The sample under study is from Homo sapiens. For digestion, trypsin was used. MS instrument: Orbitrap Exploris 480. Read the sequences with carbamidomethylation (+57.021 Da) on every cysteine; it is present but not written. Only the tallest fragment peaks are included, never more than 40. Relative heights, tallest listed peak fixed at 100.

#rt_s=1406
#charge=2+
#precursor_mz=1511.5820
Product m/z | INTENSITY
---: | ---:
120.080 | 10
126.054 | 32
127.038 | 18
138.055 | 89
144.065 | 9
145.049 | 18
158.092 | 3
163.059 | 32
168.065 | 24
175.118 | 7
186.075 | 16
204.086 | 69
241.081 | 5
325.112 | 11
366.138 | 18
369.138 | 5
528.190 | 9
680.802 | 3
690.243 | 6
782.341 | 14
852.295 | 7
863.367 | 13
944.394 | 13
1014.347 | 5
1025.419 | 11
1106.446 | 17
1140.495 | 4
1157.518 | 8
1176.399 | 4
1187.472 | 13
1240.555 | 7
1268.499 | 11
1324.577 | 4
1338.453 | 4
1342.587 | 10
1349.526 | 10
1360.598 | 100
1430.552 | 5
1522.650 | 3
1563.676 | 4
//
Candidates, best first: none found
Measured neutral mass: 3021.149 Da